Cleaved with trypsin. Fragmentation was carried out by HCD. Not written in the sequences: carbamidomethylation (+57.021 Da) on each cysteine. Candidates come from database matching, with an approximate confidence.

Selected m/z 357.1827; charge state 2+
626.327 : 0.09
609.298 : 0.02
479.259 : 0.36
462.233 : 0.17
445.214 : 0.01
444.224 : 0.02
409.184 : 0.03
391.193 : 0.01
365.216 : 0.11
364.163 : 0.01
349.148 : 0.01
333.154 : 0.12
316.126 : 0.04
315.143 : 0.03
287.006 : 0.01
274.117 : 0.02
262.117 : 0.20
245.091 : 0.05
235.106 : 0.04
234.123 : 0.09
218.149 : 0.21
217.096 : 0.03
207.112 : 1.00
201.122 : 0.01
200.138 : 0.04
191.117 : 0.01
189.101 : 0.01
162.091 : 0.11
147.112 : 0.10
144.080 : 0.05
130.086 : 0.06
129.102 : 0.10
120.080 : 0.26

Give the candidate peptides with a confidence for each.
{"SFNFAK": "99%"}

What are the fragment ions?
147.112 y1 | 218.149 y2 | 365.216 y3 | 479.259 y4 | 626.327 y5 | 235.106 b2 | 349.148 b3 | 129.102 y1-H2O | 130.086 y1-NH3 | 200.138 y2-H2O | 201.122 y2-NH3 | 462.233 y4-NH3 | 609.298 y5-NH3 | 217.096 b2-H2O | 207.112 a2 | 234.123 internal FN-CO | 262.117 internal FN | 333.154 internal NFA | 409.184 internal FNF | 120.080 imm F

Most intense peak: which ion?
m/z 207.112 represents a2, namely the first 2 residues (SF), charge 1+, minus CO.